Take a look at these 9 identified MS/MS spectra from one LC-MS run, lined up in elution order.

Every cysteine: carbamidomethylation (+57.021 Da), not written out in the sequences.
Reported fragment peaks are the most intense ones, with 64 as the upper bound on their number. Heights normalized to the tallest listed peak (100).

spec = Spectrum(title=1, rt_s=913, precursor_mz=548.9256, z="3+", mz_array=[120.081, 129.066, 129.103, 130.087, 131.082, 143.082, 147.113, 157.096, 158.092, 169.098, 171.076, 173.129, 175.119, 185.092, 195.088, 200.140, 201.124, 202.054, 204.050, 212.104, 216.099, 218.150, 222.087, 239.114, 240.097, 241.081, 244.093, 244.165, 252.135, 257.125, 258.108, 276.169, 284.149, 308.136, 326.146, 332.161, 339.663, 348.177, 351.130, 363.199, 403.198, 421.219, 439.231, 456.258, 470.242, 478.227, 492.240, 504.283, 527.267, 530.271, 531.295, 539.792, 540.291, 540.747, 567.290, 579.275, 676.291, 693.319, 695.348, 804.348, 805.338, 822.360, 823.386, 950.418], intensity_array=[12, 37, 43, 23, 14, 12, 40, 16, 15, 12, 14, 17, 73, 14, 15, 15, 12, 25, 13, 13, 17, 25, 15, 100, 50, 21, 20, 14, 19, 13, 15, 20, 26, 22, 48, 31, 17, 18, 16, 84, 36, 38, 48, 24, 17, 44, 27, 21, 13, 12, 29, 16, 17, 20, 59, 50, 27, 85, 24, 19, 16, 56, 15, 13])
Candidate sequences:
1) THSLQQQENTDSTR (near certain, 99%)
Modified residues: none; Bonds covered: 12 of 13; Source protein: Intermediate filament protein ifb-1 (ifb-1, Q19289); Protein positions: 445-458; Neutral mass: 1643.755 Da; Order not shown by the fragments: T1-H2
Assigned peaks: 239.11 (b2+) | 693.32 (y6+) | 363.20 (y3+) | 175.12 (y1+) | 567.29 (b5+) | 822.36 (y7+) | 579.28 (y5+) | 240.10 (int(QE-H2O)) | 439.23 (b4+) | 326.15 (b3+) | 478.23 (y4+) | 421.22 (b4-H2O+) | 403.20 (b7-H2O++) | 676.29 (y6-NH3+) | 284.15 (b5++) | 695.35 (b6+) | 308.14 (b3-H2O+) | 276.17 (y2+) | 244.09 (int(EN)) | 804.35 (y7-H2O+) | 348.18 (b6++) | 339.66 (b6-NH3++) | 216.10 (int(NT)) | 173.13 (int(SL-CO)) | 805.34 (y7-NH3+) | 258.11 (int(QE)) | 158.09 (y1-NH3+) | 950.42 (y8+) | 257.13 (int(QQ)) | 201.12 (int(SL))

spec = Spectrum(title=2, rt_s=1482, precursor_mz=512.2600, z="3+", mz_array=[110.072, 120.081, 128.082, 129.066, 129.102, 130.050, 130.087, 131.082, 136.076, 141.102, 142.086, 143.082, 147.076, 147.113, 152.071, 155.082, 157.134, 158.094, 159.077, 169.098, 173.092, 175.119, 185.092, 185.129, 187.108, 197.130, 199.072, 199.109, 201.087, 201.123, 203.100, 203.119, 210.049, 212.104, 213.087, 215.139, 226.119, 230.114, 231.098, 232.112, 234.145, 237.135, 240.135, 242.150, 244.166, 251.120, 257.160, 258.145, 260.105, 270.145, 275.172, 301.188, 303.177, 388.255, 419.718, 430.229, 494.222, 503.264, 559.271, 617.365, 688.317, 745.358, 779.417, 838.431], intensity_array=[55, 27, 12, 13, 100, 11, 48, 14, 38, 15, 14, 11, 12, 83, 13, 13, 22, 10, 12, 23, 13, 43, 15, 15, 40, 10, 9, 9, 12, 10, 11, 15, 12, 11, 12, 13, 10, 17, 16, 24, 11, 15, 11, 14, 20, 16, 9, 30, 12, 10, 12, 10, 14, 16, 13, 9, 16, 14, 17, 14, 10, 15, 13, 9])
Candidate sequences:
1) KTEAEETETQIQK (near certain, 99%)
Modified residues: none; Bonds covered: 7 of 12; Source protein: Probable U3 small nucleolar RNA-associated protein 11 (C16C10.2, Q09462); Protein positions: 86-98; Neutral mass: 1533.758 Da; Order not shown by the fragments: K1-A4, T7-E8, T9-Q10
Assigned peaks: 129.10 (y1-H2O+) | 147.11 (y1+) | 130.09 (y1-NH3+) | 258.15 (y2-NH3+) | 559.27 (b5+) | 388.26 (y3+) | 617.37 (y5+) | 275.17 (y2+) | 688.32 (b6+) | 430.23 (b4+) | 257.16 (y2-H2O+)

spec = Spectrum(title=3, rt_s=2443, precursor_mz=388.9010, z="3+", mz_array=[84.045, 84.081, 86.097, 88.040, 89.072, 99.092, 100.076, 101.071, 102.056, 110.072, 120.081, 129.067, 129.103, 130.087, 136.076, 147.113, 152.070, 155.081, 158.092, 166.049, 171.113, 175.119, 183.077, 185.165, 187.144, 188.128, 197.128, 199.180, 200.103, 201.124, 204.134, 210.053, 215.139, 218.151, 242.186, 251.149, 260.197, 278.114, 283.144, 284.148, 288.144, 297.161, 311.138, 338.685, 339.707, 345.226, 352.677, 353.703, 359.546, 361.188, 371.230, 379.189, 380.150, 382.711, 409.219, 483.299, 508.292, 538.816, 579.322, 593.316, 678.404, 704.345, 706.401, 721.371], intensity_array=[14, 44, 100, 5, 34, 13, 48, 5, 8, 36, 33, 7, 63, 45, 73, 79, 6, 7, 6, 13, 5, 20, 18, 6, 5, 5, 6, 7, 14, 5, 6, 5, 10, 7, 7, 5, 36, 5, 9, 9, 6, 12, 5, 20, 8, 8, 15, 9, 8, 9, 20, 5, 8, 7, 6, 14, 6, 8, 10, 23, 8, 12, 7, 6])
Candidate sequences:
1) AQADRIHILK (very likely, 90%)
Modified residues: none; Bonds covered: 4 of 9; Source protein: Large ribosomal subunit protein eL20 (rpl-18A, O44480); Protein positions: 122-131; Neutral mass: 1163.681 Da; Order not shown by the fragments: A1-Q2, A3-H7
Assigned peaks: 86.10 (imm L/I) | 147.11 (y1+) | 129.10 (y1-H2O+) | 130.09 (y1-NH3+) | 84.08 (imm K-NH3) | 260.20 (y2+) | 110.07 (imm H) | 183.08 (b2-NH3+) | 84.05 (imm Q-NH3) | 200.10 (b2+) | 483.30 (y8++) | 538.82 (y9-NH3++) | 242.19 (y2-H2O+) | 101.07 (imm Q) | 187.14 (y3++) | 88.04 (imm D)

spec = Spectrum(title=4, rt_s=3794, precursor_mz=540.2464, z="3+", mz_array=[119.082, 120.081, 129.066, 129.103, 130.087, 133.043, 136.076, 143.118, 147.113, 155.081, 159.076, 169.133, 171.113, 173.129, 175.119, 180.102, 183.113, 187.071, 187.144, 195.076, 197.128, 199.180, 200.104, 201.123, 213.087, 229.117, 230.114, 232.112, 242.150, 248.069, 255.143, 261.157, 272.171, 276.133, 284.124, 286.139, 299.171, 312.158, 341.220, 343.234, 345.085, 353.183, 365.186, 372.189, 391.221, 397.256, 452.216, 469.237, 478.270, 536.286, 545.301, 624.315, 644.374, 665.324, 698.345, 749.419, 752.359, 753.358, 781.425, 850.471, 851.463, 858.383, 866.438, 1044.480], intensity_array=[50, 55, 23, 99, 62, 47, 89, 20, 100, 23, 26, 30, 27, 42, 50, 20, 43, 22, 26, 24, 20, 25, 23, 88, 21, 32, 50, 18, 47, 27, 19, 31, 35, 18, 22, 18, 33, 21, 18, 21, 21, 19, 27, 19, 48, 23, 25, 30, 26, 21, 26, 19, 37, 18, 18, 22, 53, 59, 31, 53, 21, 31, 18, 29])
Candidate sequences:
1) LDSCVSVCADDHIK (very likely, 90%)
Modified residues: only the fixed ones; Bonds covered: 6 of 13; Source protein: FAM161 homolog famh-136 (famh-136, P30629); Protein positions: 117-130; Neutral mass: 1617.717 Da; Order not shown by the fragments: L1-D2, S3-V5, S6-V7, A9-D11, H12-I13
Assigned peaks: 147.11 (y1+) | 129.10 (y1-H2O+) | 201.12 (a2+) | 130.09 (y1-NH3+) | 133.04 (imm C(cam)) | 229.12 (b2+) | 858.38 (y7+) | 1044.48 (y9+) | 397.26 (y3+) | 698.35 (y6+)

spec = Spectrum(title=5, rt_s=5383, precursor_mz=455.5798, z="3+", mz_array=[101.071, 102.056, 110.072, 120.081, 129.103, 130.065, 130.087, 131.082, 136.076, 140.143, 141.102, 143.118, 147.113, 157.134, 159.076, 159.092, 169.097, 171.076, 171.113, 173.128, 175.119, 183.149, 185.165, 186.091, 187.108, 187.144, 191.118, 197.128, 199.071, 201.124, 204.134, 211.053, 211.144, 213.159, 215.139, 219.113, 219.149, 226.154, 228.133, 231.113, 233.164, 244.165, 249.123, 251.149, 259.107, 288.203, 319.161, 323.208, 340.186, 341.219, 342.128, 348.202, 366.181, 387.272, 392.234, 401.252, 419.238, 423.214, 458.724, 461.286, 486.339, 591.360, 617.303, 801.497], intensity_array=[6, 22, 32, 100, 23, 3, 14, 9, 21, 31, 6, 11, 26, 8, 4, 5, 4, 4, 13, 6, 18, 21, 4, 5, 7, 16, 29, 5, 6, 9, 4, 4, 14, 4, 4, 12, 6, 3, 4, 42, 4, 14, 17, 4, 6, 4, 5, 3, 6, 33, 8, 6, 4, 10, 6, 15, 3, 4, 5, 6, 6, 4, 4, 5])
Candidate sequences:
1) EFESAPIHLPPK (very likely, 90%)
Modified residues: none; Bonds covered: 5 of 11; Source protein: Bms1-type G domain-containing protein (CELE_Y61A9LA.10, Q9N306); Protein positions: 930-941; Neutral mass: 1363.718 Da; Order not shown by the fragments: E1-A5, P6-I7, H8-L9
Assigned peaks: 120.08 (imm F) | 341.22 (y3+) | 110.07 (imm H) | 147.11 (y1+) | 129.10 (y1-H2O+) | 102.06 (a1+) | 183.15 (int(PI-CO)) | 249.12 (a2+) | 401.25 (y7++) | 211.14 (int(PI)) | 130.09 (y1-NH3+) | 244.17 (y2+) | 171.11 (y3++) | 131.08 (int(SA-CO)) | 348.20 (int(PIH)) | 141.10 (int(AP-CO)) | 461.29 (int(PIHL)) | 259.11 (b2-H2O+) | 801.50 (y7+) | 159.08 (int(SA)) | 591.36 (y5+) | 251.15 (int(IH)) | 169.10 (int(AP)) | 323.21 (y3-H2O+) | 419.24 (int(APIH)) | 226.15 (y2-H2O+)

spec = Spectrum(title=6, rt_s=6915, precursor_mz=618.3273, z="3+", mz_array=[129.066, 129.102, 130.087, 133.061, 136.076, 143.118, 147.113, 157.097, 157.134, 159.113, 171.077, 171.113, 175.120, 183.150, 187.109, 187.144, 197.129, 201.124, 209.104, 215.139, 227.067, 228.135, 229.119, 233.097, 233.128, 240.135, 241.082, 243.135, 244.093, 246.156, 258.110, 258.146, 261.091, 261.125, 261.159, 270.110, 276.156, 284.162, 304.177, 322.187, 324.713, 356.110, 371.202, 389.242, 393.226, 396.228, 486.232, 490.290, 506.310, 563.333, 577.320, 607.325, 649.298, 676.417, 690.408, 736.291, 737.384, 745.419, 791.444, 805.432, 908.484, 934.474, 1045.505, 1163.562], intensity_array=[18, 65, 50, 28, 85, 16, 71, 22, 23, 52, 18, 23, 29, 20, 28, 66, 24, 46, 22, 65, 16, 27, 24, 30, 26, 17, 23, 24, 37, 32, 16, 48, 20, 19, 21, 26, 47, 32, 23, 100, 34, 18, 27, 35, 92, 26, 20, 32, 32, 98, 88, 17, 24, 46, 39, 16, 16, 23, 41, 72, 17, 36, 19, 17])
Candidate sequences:
1) AIHALGLDQEDLSTLEK (near certain, 99%)
Modified residues: none; Bonds covered: 14 of 16; Source protein: CRAL-TRIO domain-containing protein (ctg-2, Q22467); Protein positions: 75-91; Neutral mass: 1851.960 Da; Order not shown by the fragments: A1-H3
Assigned peaks: 322.19 (b3+) | 563.33 (b6+) | 393.23 (b4+) | 577.32 (y5+) | 805.43 (y7+) | 147.11 (y1+) | 187.14 (int(TL-CO)) | 129.10 (y1-H2O+) | 215.14 (int(TL)) | 130.09 (y1-NH3+) | 258.15 (y2-H2O+) | 276.16 (y2+) | 676.42 (b7+) | 201.12 (int(LS)) | 791.44 (b8+) | 690.41 (y6+) | 244.09 (int(DQ)) | 934.47 (y8+) | 389.24 (y3+) | 506.31 (b5+) | 490.29 (y4+) | 396.23 (b8++) | 243.14 (int(LE)) | 197.13 (int(TL-H2O)) | 229.12 (int(LD)) | 157.13 (a2+) | 304.18 (b3-H2O+) | 171.11 (int(LG)) | 209.10 (int(HA)) | 1045.51 (y9-NH3+) | 1163.56 (b11+) | 143.12 (int(LG-CO)) | 258.11 (int(QE))

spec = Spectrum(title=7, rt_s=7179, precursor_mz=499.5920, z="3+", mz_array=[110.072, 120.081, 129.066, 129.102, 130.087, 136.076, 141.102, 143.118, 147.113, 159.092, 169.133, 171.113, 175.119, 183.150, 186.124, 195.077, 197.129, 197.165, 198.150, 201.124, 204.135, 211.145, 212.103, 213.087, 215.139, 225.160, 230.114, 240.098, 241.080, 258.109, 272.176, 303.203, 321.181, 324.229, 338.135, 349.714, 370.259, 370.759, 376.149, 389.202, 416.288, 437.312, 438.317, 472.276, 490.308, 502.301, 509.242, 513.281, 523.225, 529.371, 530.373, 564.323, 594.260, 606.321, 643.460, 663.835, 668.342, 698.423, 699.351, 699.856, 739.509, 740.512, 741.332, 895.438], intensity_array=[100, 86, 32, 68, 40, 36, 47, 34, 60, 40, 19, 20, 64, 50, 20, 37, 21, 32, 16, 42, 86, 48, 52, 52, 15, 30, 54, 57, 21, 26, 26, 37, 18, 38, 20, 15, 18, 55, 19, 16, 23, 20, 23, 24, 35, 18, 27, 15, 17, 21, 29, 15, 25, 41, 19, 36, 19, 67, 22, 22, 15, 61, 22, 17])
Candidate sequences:
1) VADWIGVDRFYR (near certain, 98%)
Modified residues: none; Bonds covered: 6 of 11; Source protein: Eukaryotic translation initiation factor 3 subunit D (eif-3.D, P30642); Protein positions: 45-56; Neutral mass: 1495.754 Da; Order not shown by the fragments: I5-D8, R9-Y11
Assigned peaks: 120.08 (imm F) | 175.12 (y1+) | 606.32 (y9++) | 159.09 (imm W) | 663.84 (y10++) | 136.08 (imm Y) | 143.12 (a2+) | 699.86 (y11++ iso1) | 699.35 (y11++) | 171.11 (b2+) | 321.18 (y4++) | 895.44 (y7-NH3+) | 513.28 (y8++)

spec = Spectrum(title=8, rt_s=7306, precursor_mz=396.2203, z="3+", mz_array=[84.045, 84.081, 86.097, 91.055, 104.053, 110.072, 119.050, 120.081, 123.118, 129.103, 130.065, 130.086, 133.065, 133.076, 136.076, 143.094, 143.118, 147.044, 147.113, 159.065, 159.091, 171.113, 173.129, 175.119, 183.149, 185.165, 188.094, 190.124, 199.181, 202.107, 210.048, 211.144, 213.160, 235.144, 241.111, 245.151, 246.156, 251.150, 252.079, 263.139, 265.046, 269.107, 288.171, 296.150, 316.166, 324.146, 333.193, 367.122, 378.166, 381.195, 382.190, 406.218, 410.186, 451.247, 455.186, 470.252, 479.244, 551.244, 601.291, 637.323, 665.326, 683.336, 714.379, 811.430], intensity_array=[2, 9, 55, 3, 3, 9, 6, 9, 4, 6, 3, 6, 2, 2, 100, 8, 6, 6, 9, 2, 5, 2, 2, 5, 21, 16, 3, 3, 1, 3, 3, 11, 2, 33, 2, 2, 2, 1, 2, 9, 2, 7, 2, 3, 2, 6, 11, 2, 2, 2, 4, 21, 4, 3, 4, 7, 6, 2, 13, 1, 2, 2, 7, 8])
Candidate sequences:
1) YVIPIMHWK (near certain, 99%)
Modified residues: none; Bonds covered: 7 of 8; Source protein: E3 ubiquitin-protein ligase RBBP6 (rbpl-1, O62235); Protein positions: 205-213; Neutral mass: 1185.639 Da; Order not shown by the fragments: Y1-V2
Assigned peaks: 136.08 (imm Y) | 86.10 (imm L/I) | 235.14 (a2+) | 183.15 (int(IP-CO)) | 406.22 (y6++) | 185.17 (int(VI-CO)) | 601.29 (y4+) | 211.14 (int(IP)) | 333.19 (y2+) | 110.07 (imm H) | 84.08 (imm K-NH3) | 147.11 (y1+) | 263.14 (b2+) | 811.43 (y6+) | 714.38 (y5+) | 470.25 (y3+) | 269.11 (int(MH)) | 479.24 (int(PIMH)) | 130.09 (y1-NH3+) | 129.10 (y1-H2O+) | 324.15 (int(HW)) | 159.09 (imm W) | 382.19 (int(IMH)) | 455.19 (int(MHW)) | 296.15 (int(HW-CO)) | 104.05 (imm M) | 241.11 (int(MH-CO)) | 665.33 (int(PIMHW)) | 316.17 (y2-NH3+) | 213.16 (int(VI))

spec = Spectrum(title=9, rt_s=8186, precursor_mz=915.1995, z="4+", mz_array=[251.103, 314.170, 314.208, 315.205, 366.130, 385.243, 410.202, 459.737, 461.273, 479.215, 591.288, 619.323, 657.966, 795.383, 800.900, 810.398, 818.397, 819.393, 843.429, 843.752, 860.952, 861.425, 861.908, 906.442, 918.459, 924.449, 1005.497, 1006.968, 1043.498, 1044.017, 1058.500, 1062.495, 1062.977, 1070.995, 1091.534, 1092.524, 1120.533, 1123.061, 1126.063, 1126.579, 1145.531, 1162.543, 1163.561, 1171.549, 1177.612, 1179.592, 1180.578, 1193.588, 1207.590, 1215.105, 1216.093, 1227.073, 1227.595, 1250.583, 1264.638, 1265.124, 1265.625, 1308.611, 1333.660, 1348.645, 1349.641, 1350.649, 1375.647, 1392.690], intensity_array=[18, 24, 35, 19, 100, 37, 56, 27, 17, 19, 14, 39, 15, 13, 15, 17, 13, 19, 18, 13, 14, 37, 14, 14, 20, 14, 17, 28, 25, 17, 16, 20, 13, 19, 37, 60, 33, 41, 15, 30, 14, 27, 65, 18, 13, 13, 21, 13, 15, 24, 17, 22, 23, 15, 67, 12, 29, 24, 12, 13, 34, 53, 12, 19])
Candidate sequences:
1) LAEITGIGYSAEGGVVQYQGEQVHQWTHPEFAR (very likely, 90%)
Modified residues: none; Bonds covered: 10 of 32; Source protein: Calcium-transporting ATPase (pmr-1, G5EDU1); Protein positions: 435-467; Neutral mass: 3656.769 Da; Order not shown by the fragments: L1-E3, I4-E12, G13-V15, Y18-Q19, G20-V23, W26-H28, P29-R33
Assigned peaks: 619.32 (y5+) | 861.43 (y14++) | 385.24 (int(ITGI)) | 1120.53 (y18++) | 1006.97 (y16++) | 1043.50 (y8+) | 1308.61 (y10+) | 314.17 (b3+) | 1227.07 (y21++) | 1062.50 (y17-NH3++) | 1392.69 (b26-NH3++) | 1071.00 (y17++) | 1171.55 (y9+) | 818.40 (y21+++)

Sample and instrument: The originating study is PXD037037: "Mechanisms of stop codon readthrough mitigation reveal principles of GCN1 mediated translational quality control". Species listed for the study: Caenorhabditis elegans and Homo sapiens. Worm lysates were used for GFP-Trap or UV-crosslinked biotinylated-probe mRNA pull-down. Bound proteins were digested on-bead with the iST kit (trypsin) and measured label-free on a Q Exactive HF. The protease here was trypsin. Fragment spectra were generated by HCD and measured on Q Exactive HF.